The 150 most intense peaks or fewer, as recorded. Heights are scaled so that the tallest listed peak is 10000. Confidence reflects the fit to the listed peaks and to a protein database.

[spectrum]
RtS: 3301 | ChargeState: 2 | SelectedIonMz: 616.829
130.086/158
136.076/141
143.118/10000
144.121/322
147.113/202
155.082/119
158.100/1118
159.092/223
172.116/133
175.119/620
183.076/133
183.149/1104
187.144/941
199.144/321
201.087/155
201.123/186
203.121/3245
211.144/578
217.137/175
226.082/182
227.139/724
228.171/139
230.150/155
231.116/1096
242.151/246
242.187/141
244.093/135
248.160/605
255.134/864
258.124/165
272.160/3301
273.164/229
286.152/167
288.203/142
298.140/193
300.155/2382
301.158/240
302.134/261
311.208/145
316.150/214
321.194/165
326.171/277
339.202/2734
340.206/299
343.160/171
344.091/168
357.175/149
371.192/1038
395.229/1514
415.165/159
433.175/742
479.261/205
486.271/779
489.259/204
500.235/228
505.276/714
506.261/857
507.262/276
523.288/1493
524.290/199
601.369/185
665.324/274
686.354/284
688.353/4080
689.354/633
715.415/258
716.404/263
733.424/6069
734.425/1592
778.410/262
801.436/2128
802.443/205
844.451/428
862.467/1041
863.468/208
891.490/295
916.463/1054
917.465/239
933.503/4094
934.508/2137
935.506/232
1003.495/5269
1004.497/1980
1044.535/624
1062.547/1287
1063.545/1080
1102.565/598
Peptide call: [Carbamidomethyl]-IEAEPIQFTK 0.90
PTMs: carbamidomethylation on the N-terminus
Calculated monoisotopic mass: 1231.6449 Da
Neutral mass: 1231.643 Da
Residues the ladder does not order: P5-I6
Annotation: a1 (143.118) | y6 (733.424) | y8 (933.503) | a2 (272.160) | PIQ internal (339.202) | b2 (300.155) | y8 isotope (934.508) | y6 isotope (734.425) | y3 (395.229) | y4 (523.288) | y9 (1062.547) | PI-CO internal (183.149) | y9 isotope (1063.545) | y7 (862.467) | b3 (371.192) | y4-NH3 (506.261) | PIQF internal (486.271) | y4-H2O (505.276) | y9-H2O (1044.535) | y2 (248.160) | PI internal (211.144) | y7-H2O (844.451) | a1 isotope (144.121) | PIQ internal isotope (340.206) | y4-NH3 isotope (507.262) | y6-NH3 (716.404) | y6-H2O (715.415) | IQ internal (242.151) | b2 isotope (301.158) | y8 2nd isotope (935.506) | a2 isotope (273.164) | b4 (500.235) | y7 isotope (863.468) | y1 (147.113) | y4 isotope (524.290) | AEP internal (298.140) | y1-NH3 (130.086) | y2-H2O (230.150) | EA internal (201.087) | EA-H2O internal (183.076)

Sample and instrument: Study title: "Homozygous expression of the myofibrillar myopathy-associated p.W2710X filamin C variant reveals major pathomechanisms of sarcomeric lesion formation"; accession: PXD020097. The sample originates from Mus musculus. Recorded for this sample: material: soleus muscle fiber sarcoplasm, laser-microdissected; extract: tryptic digest. Cleavage enzyme: trypsin. The peptides were measured on Q Exactive.